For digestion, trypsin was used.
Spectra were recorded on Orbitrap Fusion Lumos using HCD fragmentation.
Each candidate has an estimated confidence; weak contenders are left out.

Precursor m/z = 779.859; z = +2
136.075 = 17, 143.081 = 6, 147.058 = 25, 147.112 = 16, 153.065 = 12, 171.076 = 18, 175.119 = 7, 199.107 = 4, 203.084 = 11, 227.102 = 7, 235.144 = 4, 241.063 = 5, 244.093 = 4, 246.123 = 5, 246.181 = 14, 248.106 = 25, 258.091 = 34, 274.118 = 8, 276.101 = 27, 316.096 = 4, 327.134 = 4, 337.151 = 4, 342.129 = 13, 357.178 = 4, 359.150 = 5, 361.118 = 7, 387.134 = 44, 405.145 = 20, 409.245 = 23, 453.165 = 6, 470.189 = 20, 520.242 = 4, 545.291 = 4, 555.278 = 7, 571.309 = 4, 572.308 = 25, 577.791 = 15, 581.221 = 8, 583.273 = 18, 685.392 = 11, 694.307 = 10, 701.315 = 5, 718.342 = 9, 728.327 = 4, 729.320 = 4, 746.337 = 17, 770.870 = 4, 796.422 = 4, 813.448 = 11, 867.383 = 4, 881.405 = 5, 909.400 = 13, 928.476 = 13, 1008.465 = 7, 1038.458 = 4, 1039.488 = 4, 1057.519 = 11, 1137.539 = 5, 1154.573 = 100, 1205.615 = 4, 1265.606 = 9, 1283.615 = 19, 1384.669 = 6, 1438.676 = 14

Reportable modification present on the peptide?
Yes, report propionamide on C1.

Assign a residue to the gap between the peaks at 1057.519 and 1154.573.
Subtraction gives 97.054, which matches the residue mass of proline (P) (97.053).

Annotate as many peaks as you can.
147.112 (y1 +K), 246.181 (y2 +V), 409.245 (y3 +Y), 572.308 (y4 +Y), 685.392 (y5 +L), 813.448 (y6 +Q), 928.476 (y7 +D), 1057.519 (y8 +E), 1154.573 (y9 +P), 577.791 (y9²⁺), 1283.615 (y10 +E), 1384.669 (y11 +T), 276.101 (b2 +C(pam)T), 405.145 (b3 +E), 555.278 (y4-NH3), 796.422 (y6-NH3), 1137.539 (y9-NH3), 1265.606 (y10-H2O), 258.091 (b2-H2O), 387.134 (b3-H2O), 147.058 (a1), 248.106 (a2), 199.107 (internal EP-CO), 227.102 (internal EP), 244.093 (internal DQ), 327.134 (internal YY), 342.129 (internal PED), 357.178 (internal DQL), 470.189 (internal PEDQ), 520.242 (internal DQLY), 583.273 (internal PEDQL), 746.337 (internal PEDQLY), 136.075 (imm Y)

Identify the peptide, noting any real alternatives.
1. C(pam)TEPEDQLYYVK 0.90